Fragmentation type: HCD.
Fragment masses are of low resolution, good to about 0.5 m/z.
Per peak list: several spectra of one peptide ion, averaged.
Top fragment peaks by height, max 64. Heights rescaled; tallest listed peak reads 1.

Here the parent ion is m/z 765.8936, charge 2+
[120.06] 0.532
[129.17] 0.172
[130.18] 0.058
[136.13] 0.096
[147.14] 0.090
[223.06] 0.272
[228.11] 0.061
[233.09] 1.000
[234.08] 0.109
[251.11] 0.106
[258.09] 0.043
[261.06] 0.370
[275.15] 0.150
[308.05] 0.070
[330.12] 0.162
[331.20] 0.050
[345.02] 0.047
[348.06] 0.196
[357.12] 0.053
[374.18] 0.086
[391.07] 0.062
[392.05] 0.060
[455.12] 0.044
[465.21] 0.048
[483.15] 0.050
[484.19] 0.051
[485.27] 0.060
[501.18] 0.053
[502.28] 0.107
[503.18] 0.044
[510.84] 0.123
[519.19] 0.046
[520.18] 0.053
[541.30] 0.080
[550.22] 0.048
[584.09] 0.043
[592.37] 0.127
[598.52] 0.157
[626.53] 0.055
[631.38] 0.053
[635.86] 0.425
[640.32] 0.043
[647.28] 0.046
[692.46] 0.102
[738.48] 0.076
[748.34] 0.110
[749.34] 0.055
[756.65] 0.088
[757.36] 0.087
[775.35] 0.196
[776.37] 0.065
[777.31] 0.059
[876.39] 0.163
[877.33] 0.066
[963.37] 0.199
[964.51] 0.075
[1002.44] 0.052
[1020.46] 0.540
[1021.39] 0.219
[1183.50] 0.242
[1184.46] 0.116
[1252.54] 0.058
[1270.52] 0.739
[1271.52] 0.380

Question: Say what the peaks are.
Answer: 147.14 [y1]; 275.15 [y2]; 374.18 [y3]; 502.28 [y4]; 631.38 [y5]; 775.35 [y7]; 876.39 [y8]; 963.37 [y9]; 1020.46 [y10]; 510.84 [y10 2+]; 1183.50 [y11]; 592.37 [y11 2+]; 1270.52 [y12]; 635.86 [y12 2+]; 692.46 [y13 2+]; 261.06 [b2]; 348.06 [b3]; 258.09 [y2-NH3]; 357.12 [y3-NH3]; 484.19 [y4-H2O]; 485.27 [y4-NH3]; 1002.44 [y10-H2O]; 1252.54 [y12-H2O]; 330.12 [b3-H2O]; 550.22 [b5-H2O]; 233.09 [a2]; 483.15 [a4]; 756.65 [precursor-H2O 2+]; 136.13 [Imm-Y]; 503.18 [y4 M+1]; 776.37 [y7 M+1]; 877.33 [y8 M+1]; 964.51 [y9 M+1]; 1021.39 [y10 M+1]; 1184.46 [y11 M+1]; 1271.52 [y12 M+1]

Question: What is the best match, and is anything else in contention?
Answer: {"FISYGSTGSEQVKK": "99%"}

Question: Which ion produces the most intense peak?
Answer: It is a2 at m/z 233.09: the first 2 residues (FI), charge 1+, minus CO.